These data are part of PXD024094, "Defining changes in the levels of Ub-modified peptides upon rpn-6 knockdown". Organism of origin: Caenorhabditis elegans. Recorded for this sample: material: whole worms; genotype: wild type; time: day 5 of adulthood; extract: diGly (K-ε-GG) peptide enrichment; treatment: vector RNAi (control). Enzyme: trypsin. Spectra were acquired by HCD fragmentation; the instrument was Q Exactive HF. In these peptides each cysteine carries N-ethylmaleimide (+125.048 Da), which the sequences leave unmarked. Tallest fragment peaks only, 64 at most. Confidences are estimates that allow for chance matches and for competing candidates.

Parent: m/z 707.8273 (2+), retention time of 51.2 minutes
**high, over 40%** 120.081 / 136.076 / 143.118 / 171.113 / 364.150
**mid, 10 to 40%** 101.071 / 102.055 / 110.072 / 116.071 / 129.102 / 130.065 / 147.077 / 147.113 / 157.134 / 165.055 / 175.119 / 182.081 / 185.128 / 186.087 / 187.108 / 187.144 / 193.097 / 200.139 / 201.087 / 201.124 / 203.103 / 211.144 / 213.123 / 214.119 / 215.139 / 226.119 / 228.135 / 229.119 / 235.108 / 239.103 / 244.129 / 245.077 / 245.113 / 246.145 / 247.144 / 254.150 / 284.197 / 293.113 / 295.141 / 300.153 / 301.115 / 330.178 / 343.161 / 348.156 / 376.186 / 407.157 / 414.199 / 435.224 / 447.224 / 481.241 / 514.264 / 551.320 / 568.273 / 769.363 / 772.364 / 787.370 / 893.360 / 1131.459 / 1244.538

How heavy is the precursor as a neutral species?
1413.640 Da, from (m/z − 1.00728) × 2.

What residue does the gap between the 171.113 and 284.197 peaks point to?
The spacing comes out at 113.084. That corresponds to leucine or isoleucine (L/I), residue mass 113.084.

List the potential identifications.
- VAIDEDGFSK(gg)GY - 0.99

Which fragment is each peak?
171.113 -> b2, 143.118 -> a2, 136.076 -> Imm-Y, 120.081 -> Imm-F, 239.103 -> y2, 568.273 -> y4, 182.081 -> y1, 481.241 -> y3, 102.055 -> Imm-E, 1131.459 -> y9, 1244.538 -> y10, 284.197 -> b3, 407.157 -> DGFS internal, 300.153 -> AID internal, 772.364 -> y6

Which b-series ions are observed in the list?
b2 and b3.